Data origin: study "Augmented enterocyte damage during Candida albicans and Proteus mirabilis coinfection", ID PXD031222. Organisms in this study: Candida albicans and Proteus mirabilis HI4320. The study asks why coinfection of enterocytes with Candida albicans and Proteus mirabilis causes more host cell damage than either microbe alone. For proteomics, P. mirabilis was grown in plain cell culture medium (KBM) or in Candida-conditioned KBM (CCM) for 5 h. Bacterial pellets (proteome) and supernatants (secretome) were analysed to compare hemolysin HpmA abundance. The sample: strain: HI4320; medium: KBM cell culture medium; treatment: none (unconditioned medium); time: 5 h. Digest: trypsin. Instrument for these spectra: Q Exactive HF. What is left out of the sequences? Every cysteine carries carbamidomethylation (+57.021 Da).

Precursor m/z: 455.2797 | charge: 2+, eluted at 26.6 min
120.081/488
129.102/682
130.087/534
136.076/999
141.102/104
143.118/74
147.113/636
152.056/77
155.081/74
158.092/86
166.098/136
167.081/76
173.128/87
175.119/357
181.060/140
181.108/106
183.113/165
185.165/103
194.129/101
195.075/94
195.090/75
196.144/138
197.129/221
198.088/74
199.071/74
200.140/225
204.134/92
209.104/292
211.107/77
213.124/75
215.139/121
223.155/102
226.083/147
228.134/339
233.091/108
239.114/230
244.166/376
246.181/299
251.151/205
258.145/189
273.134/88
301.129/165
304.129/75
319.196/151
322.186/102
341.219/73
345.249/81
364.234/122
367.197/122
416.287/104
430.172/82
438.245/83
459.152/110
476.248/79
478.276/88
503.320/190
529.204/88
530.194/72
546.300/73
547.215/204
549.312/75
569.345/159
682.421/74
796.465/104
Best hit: INILHATK
Match probability: 98%
Other contenders: n/a
Mods: none; Formula: C41H72N12O11; Error: +0.5 ppm; Explained intensity: 31%; Bonds covered: 5 of 7; Taxon: Proteus mirabilis; Precursor neutral mass: 908.545 Da; Residues whose order the peaks leave open: L4-H5, A6-T7
Assigned peaks:
mz,ion
147.11,y1+
319.20,y3+
569.35,y5+
682.42,y6+
796.47,y7+
228.13,b2+
341.22,b3+
129.10,y1-H2O+
130.09,y1-NH3+
438.25,y4-H2O+
211.11,b2-NH3+
200.14,a2+
322.19,internal LHA
364.23,internal ILH
478.28,internal NILH